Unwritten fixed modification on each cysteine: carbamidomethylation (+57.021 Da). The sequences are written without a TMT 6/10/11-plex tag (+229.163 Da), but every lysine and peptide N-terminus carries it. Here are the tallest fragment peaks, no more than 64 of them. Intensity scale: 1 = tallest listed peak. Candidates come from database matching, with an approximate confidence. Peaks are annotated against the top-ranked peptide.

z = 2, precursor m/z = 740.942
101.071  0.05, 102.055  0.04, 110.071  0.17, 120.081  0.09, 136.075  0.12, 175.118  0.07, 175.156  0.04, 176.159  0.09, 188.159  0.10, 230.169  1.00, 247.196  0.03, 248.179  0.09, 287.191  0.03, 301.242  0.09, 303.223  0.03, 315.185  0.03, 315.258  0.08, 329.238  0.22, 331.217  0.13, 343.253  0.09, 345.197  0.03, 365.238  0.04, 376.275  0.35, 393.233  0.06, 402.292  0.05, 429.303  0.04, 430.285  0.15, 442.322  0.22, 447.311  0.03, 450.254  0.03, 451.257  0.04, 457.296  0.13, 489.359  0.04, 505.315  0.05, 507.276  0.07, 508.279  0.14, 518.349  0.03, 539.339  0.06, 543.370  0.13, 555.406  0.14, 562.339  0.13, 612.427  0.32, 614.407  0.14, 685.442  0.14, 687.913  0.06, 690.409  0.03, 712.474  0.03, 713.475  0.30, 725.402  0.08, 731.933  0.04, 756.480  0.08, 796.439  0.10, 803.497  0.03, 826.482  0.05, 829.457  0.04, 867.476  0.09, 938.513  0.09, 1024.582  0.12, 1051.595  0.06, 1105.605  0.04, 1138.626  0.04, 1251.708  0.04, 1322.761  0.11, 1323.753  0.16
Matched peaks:
376.275	y1 +K
505.315	y2 +E
562.339	y3 +G
725.402	y4 +Y
796.439	y5 +A
867.476	y6 +A
938.513	y7 +A
1051.595	y8 +L
331.217	b1 +T
430.285	b2 +V
543.370	b3 +L
614.407	b4 +A
685.442	b5 +A
756.480	b6 +A
1105.605	b9 +YGE
303.223	a1
402.292	a2
731.933	precursor-18^2+
102.055	immonium E
136.075	immonium Y
230.169	cleaved tag
Candidate sequences:
  TVLAAAYGEK 99%
Modifications: only the fixed ones
Formula: C62[13C]8H115N13[15N]2O19
Cleavages seen: 9 of 9
Protein: HEAT repeat-containing protein 1 (HEATR1, Q9H583)
Measured neutral mass: 1479.869 Da
Residues the ladder does not order: none

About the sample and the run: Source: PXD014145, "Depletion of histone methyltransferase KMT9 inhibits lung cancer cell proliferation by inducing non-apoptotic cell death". The biological material was derived from Homo sapiens. Sample conditions: strain: A549; material: cells; time: 3 days after transfection; medium: DMEM with 10% fetal calf serum; mixed conditions: siControl and siKMT9alpha knock-down, 4 replicates each. Protease for the digest: trypsin. The instrument in this experiment was Q Exactive; ions were fragmented by HCD.